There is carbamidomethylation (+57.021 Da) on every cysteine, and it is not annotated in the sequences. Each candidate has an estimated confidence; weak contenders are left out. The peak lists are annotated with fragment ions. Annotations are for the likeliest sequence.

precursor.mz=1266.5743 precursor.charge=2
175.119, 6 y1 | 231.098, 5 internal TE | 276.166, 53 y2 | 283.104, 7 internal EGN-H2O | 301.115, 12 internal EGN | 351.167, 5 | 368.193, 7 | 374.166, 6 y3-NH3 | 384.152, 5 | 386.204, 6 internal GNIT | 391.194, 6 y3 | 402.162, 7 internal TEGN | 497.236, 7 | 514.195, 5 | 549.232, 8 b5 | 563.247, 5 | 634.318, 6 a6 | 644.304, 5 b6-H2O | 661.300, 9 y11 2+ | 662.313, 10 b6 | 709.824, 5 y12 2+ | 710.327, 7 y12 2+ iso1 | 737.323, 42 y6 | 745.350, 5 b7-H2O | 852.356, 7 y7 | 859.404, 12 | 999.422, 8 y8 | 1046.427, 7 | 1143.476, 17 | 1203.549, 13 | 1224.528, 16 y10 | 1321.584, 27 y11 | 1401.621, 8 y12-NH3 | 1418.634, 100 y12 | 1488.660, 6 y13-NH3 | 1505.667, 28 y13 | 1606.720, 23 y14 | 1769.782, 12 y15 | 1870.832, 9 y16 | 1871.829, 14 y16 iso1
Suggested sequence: FTEGNITYTSPPPQFDSCVDTR (very strong)
Modified residues: only the fixed ones | Share of listed intensity explained: 85% | Cleavages seen: 14 of 21 | Source protein: Zinc finger CCCH-type antiviral protein 1 (ZC3HAV1, Q7Z2W4) | Location: 850-871 | Species: Homo sapiens

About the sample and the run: Biological source: Homo sapiens. Conditions of this sample: clinical group: histologically normal; time: adult; material: CD4+ T cells; extract: basic reversed-phase peptide fractionation; method: basic reversed-phase fractionation, LTQ Orbitrap Elite; fraction: 06. Protease for the digest: trypsin. Spectra were acquired by HCD fragmentation.